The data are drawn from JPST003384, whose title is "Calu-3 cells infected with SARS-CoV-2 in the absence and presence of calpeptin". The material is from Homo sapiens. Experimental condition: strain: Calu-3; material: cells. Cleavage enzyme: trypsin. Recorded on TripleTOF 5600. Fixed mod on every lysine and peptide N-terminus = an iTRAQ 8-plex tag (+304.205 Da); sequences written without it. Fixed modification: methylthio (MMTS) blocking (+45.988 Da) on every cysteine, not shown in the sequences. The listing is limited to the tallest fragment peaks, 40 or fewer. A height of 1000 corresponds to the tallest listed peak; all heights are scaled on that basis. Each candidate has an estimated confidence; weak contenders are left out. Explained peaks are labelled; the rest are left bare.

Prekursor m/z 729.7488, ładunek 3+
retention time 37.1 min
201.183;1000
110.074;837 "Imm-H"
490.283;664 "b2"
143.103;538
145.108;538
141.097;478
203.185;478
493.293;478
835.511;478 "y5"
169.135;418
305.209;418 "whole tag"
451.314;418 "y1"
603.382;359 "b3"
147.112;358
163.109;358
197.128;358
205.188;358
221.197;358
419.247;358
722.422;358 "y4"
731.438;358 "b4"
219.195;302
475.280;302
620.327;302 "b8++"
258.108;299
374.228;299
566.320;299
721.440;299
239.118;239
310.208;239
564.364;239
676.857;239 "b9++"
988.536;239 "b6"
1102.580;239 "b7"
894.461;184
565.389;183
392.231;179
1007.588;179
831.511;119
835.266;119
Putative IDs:
1) NALQQENHIIDGVK, probability 99%
Formula: C81[13C]14H159N27[15N]2O29; Calculated mass: 2186.2269 Da; Share of listed intensity explained: 34%; Bonds covered: 9 of 13; Taxon: Homo sapiens; Stretches of unproven order: N1-A2, Q5-E6, D11-V13